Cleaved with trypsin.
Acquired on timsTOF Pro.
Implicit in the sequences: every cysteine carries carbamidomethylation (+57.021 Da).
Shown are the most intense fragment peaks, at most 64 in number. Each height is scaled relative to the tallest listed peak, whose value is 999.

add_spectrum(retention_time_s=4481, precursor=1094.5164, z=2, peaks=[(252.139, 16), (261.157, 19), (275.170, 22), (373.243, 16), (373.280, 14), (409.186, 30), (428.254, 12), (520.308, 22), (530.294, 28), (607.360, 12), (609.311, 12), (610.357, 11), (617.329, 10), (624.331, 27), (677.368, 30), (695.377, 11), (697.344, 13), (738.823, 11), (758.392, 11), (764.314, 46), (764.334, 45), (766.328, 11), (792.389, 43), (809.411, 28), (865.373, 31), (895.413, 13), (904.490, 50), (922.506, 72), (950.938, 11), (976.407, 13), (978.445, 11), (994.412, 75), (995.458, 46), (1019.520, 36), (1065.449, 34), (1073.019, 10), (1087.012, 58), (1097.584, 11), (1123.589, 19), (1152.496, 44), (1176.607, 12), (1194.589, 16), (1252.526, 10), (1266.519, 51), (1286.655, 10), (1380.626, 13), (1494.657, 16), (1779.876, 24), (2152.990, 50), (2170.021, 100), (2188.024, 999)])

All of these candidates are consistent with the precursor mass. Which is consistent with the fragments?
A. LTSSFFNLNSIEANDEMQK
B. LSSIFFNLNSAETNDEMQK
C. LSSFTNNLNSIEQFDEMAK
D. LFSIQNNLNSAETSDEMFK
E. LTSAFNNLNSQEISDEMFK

Option B. Count of matched b and y ions: 2 for A, 12 for B, 1 for C, 1 for D and 0 for E.

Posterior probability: 99%
Assignments:
- y2 +QK, 275.170
- y6, 764.334
- y7 +T, 865.373
- y8 +E, 994.412
- y9 +A, 1065.449
- y10 +S, 1152.496
- y11 +N, 1266.519
- y16^2, 950.938
- b6, 695.377
- b7 +N, 809.411
- b8 +L, 922.506
- b10 +NS, 1123.589
- y8-H2O, 976.407
- y13-NH3^2, 738.823
- b5-H2O, 530.294
- b6-H2O, 677.368
- b7-NH3, 792.389
- b8-H2O, 904.490
- b9-NH3, 1019.520
- b11-H2O, 1176.607
- precursor, 2188.024
- internal FFN, 409.186